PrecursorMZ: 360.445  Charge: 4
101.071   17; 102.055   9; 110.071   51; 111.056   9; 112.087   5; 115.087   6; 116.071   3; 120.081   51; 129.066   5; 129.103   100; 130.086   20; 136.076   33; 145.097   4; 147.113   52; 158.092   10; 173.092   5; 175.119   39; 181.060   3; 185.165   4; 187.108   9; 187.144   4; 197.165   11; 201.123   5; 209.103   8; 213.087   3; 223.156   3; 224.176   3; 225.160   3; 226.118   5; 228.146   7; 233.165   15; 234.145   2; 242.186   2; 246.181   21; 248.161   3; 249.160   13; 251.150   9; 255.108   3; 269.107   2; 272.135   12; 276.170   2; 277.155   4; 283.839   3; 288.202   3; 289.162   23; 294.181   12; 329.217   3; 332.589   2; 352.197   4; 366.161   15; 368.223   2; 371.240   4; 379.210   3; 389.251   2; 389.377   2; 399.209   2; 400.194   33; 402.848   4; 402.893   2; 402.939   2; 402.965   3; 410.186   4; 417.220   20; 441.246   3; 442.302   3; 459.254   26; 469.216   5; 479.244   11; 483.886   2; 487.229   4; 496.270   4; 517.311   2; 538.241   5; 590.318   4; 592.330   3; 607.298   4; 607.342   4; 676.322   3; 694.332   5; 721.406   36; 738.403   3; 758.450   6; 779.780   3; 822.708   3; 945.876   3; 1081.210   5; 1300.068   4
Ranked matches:
* KLPMHLQSSQNR - 90%
Modified residues: none | Theoretical neutral mass: 1437.7511 Da | Intensity explained: 34% | Bonds covered: 5 of 11 | Source protein: dihydropyrimidinase (G4VES1) | Precursor neutral mass: 1437.751 Da
Peak identities: 101.07 immonium Q | 110.07 immonium H | 112.09 immonium R-NH3 | 158.09 y1-NH3 | 175.12 y1 | 224.18 b2-H2O | 225.16 b2-NH3 | 242.19 b2 | 272.14 y2-NH3 | 289.16 y2 | 352.20 b6-NH3²⁺ | 366.16 int. PMH | 379.21 int. HLQ | 399.21 y3-H2O | 400.19 y3-NH3 | 417.22 y3 | 459.25 b8-H2O²⁺ | 479.24 int. LPMH | 487.23 y4-NH3 | 607.30 int. PMHLQ | 607.34 b5 | 694.33 int. PMHLQS

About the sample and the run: Source species: Schistosoma mansoni. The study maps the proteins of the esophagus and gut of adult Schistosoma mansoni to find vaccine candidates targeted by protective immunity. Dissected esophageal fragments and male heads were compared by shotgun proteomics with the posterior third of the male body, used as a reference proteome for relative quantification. Experimental condition: material: esophageal fragment; time: adult, 45 days after mouse infection. The peptides come from proteins digested with trypsin.